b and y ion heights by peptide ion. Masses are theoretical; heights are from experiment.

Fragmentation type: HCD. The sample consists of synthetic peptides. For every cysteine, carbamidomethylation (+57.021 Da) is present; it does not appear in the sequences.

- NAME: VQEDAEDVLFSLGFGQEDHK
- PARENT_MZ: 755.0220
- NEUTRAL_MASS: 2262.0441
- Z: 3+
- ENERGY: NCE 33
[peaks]
147.11 = 24 y1 | 200.10 = 6 y3^2 | 228.13 = 72 b2 | 284.17 = 47 y2
357.18 = 6 b3 | 399.20 = 9 y3 | 459.21 = 15 y8^2 | 515.75 = 9 y9^2
528.24 = 16 y4 | 559.27 = 8 y10^2 | 656.30 = 7 y5 | 672.28 = 5 b6
713.32 = 58 y6 | 787.31 = 30 b7 | 860.39 = 21 y7 | 886.38 = 21 b8
917.41 = 100 y8 | 999.46 = 9 b9 | 1030.50 = 27 y9 | 1117.53 = 60 y10
1264.60 = 57 y11 | 1377.68 = 31 y12
$$$$

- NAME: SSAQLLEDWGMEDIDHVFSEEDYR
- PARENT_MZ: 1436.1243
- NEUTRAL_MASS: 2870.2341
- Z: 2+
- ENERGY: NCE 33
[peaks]
175.12 = 23 y1 | 338.18 = 100 y2 | 374.17 = 31 b4 | 487.25 = 19 b5
798.33 = 30 y6 | 945.39 = 45 y7 | 1181.52 = 62 y9 | 1296.55 = 18 y10
$$$$

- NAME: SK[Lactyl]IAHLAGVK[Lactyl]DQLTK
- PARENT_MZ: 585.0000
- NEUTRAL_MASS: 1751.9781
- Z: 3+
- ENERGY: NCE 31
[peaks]
147.11 = 49 y1 | 201.12 = 79 b3^2 | 248.16 = 22 y2 | 288.16 = 45 b2
305.17 = 17 b5^2 | 361.24 = 9 y3 | 361.71 = 29 b6^2 | 401.24 = 4 b3
402.73 = 3 y6^2 | 425.74 = 13 b8^2 | 452.26 = 14 y7^2 | 472.28 = 100 b4
489.30 = 13 y4 | 516.29 = 8 y9^2 | 604.33 = 13 y5 | 609.34 = 57 b5
641.36 = 26 y11^2 | 676.88 = 2 y12^2 | 733.42 = 25 y13^2 | 804.45 = 44 y6
850.48 = 18 b8 | 903.51 = 9 y7 | 949.55 = 12 b9 | 960.54 = 30 y8
1031.57 = 35 y9 | 1144.66 = 2 y10
$$$$

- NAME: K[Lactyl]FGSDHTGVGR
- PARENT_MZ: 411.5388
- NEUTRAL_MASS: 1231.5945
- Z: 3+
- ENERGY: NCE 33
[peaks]
175.12 = 23 y1 | 232.14 = 13 y2 | 313.67 = 25 y6^2 | 331.21 = 9 y3
348.19 = 9 b2 | 371.19 = 9 y7^2 | 372.67 = 2 b6^2 | 388.23 = 77 y4
405.21 = 5 b3 | 414.70 = 11 y8^2 | 443.21 = 44 y9^2 | 489.28 = 100 y5
516.75 = 21 y10^2 | 607.27 = 7 b5 | 626.34 = 25 y6 | 741.36 = 8 y7
828.40 = 7 y8 | 885.42 = 9 y9
$$$$

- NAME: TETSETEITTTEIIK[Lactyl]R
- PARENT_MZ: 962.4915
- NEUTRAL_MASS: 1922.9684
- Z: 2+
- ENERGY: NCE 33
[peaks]
175.12 = 28 y1 | 231.10 = 30 b2 | 332.15 = 11 b3 | 375.24 = 12 y2
419.18 = 4 b4 | 488.32 = 15 y3 | 548.22 = 10 b5 | 601.40 = 11 y4
649.27 = 5 b6 | 730.45 = 10 y5 | 778.31 = 5 b7 | 831.49 = 17 y6
891.39 = 5 b8 | 932.54 = 29 y7 | 1033.59 = 100 y8 | 1146.67 = 52 y9
1275.72 = 32 y10 | 1376.76 = 38 y11 | 1505.81 = 8 y12 | 1592.84 = 7 y13
1693.89 = 6 y14
$$$$

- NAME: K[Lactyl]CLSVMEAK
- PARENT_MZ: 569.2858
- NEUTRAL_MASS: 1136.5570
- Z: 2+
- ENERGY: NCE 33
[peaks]
147.11 = 44 y1 | 218.15 = 100 y2 | 347.19 = 14 y3 | 478.23 = 21 y4
577.30 = 7 y5 | 664.33 = 19 y6 | 777.42 = 20 y7
$$$$

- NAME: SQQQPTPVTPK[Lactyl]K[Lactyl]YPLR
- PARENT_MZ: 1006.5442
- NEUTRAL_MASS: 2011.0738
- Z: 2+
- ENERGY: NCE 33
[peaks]
175.12 = 16 y1 | 216.10 = 30 b2 | 344.16 = 24 b3 | 385.26 = 18 y3
472.22 = 12 b4 | 548.32 = 8 y4 | 573.83 = 5 y8^2 | 1045.60 = 34 y7
1146.65 = 30 y8 | 1342.77 = 55 y10 | 1443.82 = 7 y11 | 1540.87 = 100 y12
$$$$

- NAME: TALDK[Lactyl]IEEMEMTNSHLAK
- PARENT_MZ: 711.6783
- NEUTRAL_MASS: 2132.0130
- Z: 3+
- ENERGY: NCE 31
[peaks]
147.11 = 29 y1 | 173.09 = 100 b2 | 218.15 = 19 y2 | 286.18 = 19 b3
301.16 = 6 b5^2 | 331.23 = 7 y3 | 335.19 = 2 y6^2 | 401.20 = 14 b4
451.23 = 6 y8^2 | 468.29 = 7 y4 | 555.32 = 11 y5 | 581.27 = 2 y10^2
601.32 = 12 b5 | 645.79 = 4 y11^2 | 669.37 = 17 y6 | 714.40 = 6 b6
766.86 = 1 y13^2 | 770.42 = 41 y7 | 833.37 = 1 b14^2 | 843.45 = 5 b7
866.92 = 7 y14^2 | 901.46 = 42 y8 | 924.43 = 15 y15^2 | 972.49 = 24 b8
980.97 = 7 y16^2 | 1030.50 = 26 y9 | 1103.53 = 4 b9 | 1161.54 = 35 y10
1232.57 = 2 b10 | 1290.58 = 10 y11 | 1419.62 = 23 y12 | 1532.71 = 4 y13
$$$$

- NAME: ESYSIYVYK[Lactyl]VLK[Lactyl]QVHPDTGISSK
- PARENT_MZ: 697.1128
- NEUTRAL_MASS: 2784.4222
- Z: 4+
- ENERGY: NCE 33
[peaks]
147.11 = 36 y1 | 217.08 = 9 b2 | 234.14 = 14 y2 | 321.18 = 17 y3
402.71 = 4 y8^2 | 456.91 = 6 y12^3 | 467.18 = 5 b4 | 471.24 = 6 y9^2
494.60 = 5 y13^3 | 584.80 = 6 y11^2 | 592.33 = 20 y6 | 594.33 = 5 y15^3
648.69 = 7 y16^3 | 684.86 = 73 y12^2 | 741.40 = 81 y13^2 | 743.32 = 8 b6
790.94 = 78 y14^2 | 804.41 = 100 y8 | 842.39 = 4 b7 | 890.99 = 33 y15^2
941.47 = 40 y9 | 972.53 = 18 y16^2 | 1022.06 = 10 y17^2 | 1040.54 = 21 y10
1168.60 = 22 y11 | 1368.71 = 11 y12 | 1481.80 = 10 y13
$$$$

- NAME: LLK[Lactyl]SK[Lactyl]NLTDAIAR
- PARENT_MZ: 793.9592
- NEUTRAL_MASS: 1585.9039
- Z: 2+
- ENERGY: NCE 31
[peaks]
175.12 = 36 y1 | 227.18 = 20 b2 | 246.16 = 26 y2 | 359.24 = 7 y3
427.29 = 43 b3 | 430.28 = 34 y4 | 514.32 = 6 b4 | 537.30 = 2 y9^2
545.30 = 38 y5 | 646.35 = 38 y6 | 671.38 = 6 b11^2 | 680.88 = 38 y11^2
714.44 = 5 b5 | 737.42 = 3 y12^2 | 759.44 = 27 y7 | 828.48 = 6 b6
873.48 = 63 y8 | 941.57 = 2 b7 | 1042.61 = 1 b8 | 1073.59 = 36 y9
1160.63 = 100 y10 | 1341.76 = 2 b11 | 1360.74 = 28 y11
$$$$

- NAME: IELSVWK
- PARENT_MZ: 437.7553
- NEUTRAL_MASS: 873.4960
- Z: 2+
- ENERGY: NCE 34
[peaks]
147.11 = 22 y1 | 243.13 = 41 b2 | 333.19 = 100 y2 | 432.26 = 13 y3
519.29 = 23 y4 | 632.38 = 39 y5 | 761.42 = 30 y6
$$$$

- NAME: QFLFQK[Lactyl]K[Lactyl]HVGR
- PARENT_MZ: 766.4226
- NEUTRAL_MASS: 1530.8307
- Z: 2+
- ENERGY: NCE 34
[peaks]
175.12 = 29 y1 | 232.14 = 49 y2 | 276.13 = 50 b2 | 331.21 = 31 y3
389.22 = 31 b3 | 468.27 = 49 y4 | 498.78 = 7 y7^2 | 572.32 = 16 y8^2
628.86 = 13 y9^2 | 668.38 = 44 y5 | 702.39 = 6 y10^2 | 868.50 = 63 y6
996.56 = 71 y7 | 1143.63 = 100 y8 | 1256.71 = 65 y9 | 1403.78 = 5 y10
$$$$